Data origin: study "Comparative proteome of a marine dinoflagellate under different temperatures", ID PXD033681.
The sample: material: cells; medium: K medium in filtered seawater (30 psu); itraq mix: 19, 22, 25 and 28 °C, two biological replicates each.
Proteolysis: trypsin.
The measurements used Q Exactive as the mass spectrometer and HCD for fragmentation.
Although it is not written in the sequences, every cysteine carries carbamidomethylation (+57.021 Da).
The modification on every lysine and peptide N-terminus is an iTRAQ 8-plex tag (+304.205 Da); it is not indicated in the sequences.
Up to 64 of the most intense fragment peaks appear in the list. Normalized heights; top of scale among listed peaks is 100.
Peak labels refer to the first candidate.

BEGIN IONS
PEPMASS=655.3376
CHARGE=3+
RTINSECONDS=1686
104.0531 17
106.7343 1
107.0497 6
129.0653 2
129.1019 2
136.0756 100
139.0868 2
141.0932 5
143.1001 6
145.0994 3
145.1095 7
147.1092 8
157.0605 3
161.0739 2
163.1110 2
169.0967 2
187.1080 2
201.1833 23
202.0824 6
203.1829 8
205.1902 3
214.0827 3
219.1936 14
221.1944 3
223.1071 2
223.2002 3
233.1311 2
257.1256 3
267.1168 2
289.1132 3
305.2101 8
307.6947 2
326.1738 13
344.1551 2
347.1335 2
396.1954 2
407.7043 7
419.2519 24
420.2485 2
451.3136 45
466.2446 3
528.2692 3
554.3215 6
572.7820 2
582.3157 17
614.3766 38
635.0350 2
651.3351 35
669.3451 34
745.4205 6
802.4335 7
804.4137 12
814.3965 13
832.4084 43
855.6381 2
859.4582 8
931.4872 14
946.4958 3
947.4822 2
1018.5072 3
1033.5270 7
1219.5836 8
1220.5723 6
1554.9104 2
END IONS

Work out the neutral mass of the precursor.
The value is 1962.991 Da, the product of (m/z − 1.00728) and 3.

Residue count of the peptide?
Residues: 12.

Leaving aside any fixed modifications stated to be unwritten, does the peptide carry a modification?
None to report.

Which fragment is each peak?
451.3136 -> y1 +K | 614.3766 -> y2 +Y | 307.6947 -> y2^2 | 745.4205 -> y3 +M | 802.4335 -> y4 +G | 859.4582 -> y5 +G | 946.4958 -> y6 +S | 1033.5270 -> y7 +S | 419.2519 -> b1 +N | 582.3157 -> b2 +Y | 669.3451 -> b3 +S | 832.4084 -> b4 +Y | 931.4872 -> b5 +V | 1018.5072 -> b6 +S | 1219.5836 -> b9 +SGG | 651.3351 -> b3-18 | 814.3965 -> b4-18 | 554.3215 -> a2 | 804.4137 -> a4 | 169.0967 -> int VS-18 | 187.1080 -> int VS | 202.0824 -> int SGG | 289.1132 -> int SSGG | 104.0531 -> Imm-M | 136.0756 -> Imm-Y | 305.2101 -> intact tag

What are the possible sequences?
1. NYSYVSSGGMYK - firm